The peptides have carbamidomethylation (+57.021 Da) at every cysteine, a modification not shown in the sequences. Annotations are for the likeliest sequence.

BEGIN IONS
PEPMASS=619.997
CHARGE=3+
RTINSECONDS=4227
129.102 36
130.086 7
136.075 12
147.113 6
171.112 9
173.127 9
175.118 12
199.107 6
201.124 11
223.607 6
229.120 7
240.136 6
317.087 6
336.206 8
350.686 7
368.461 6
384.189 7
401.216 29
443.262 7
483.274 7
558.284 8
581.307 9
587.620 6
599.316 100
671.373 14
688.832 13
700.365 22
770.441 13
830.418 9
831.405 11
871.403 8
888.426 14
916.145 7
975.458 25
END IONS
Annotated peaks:
  175.118 y1 +R
  401.216 y3 +PE
  599.316 y5 +PT
  700.365 y6 +T
  350.686 y6++
  831.405 y7 +M
  888.426 y8 +G
  975.458 y9 +S
  443.262 b4
  558.284 b5 +D
  671.373 b6 +L
  770.441 b7 +V
  384.189 y3-NH3
  581.307 y5-H2O
  871.403 y8-NH3
  199.107 b2-NH3
  173.127 internal LS-CO
  201.124 internal LS
  229.120 internal DL
ID: SKQVDLVLSGMTPTPER, probability 99%
PTMs: none | Elemental formula: C79H136N22O27S | Share of listed intensity explained: 69% | Bond coverage: 11 of 16 | Protein: Arginine-binding extracellular protein ArtP (artP, P54535) | Protein positions: 88-104 | Order not shown by the fragments: S1-V4, P13-T14, P15-E16

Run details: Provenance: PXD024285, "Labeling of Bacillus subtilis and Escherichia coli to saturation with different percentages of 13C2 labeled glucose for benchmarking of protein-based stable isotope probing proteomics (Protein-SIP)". The study's record names Escherichia coli and Bacillus subtilis subsp. subtilis 6051-HGW. Benchmark for protein-based stable isotope probing: Escherichia coli and Bacillus subtilis pure cultures were grown to saturation labeling with glucose in which 0 to 10% was replaced by single-carbon labeled 13C2 glucose (eight levels, triplicate cultures). Proteomes were measured to test algorithms estimating 13C content of peptides. Experimental condition: strain: ATCC 6051; material: cells; medium: Bacillus minimal medium with glucose; treatment: glucose-2-13C labeling; dose: 0% 13C2 glucose (natural abundance). Digest: trypsin. The fragmentation method was HCD, and the measurements were made on Q Exactive Plus.